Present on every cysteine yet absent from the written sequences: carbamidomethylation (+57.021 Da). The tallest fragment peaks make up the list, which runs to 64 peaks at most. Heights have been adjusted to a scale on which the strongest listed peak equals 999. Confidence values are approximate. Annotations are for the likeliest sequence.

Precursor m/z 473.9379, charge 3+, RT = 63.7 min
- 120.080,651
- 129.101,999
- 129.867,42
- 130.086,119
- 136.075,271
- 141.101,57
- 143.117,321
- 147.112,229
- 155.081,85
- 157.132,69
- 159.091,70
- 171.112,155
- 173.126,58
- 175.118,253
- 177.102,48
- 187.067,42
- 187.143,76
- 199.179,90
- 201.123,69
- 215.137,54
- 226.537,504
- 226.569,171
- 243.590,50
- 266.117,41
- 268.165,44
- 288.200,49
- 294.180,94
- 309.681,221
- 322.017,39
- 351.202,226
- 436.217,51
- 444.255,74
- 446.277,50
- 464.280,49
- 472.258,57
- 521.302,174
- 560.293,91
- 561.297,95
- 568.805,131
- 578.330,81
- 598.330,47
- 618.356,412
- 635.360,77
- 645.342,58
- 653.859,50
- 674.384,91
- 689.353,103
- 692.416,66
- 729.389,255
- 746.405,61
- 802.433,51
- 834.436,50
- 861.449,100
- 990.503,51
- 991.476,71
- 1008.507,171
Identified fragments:
y1	147.112
y2	294.180
y3	351.202
y4	464.280
y5	521.302
y6	618.356
y6^2	309.681
y7	746.405
y8	861.449
y9	1008.507
y10^2	568.805
y12^2	653.859
b2	171.112
b6	674.384
b7	802.433
y1-H2O	129.101
y1-NH3	130.086
y7-NH3	729.389
y9-H2O	990.503
y9-NH3	991.476
y10-NH3^2	560.293
y12-NH3^2	645.342
a2	143.117
int PG	155.081
int PGL	268.165
immonium F	120.080
Rank 1: IGIKFDQPGLGFK
Estimated probability: 99%
Backbone bonds with an ion: 12 of 12

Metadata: Sample conditions: material: tomb wall material. The peptides come from proteins digested with trypsin. Instrument: Orbitrap Exploris 480 (fragmentation by HCD).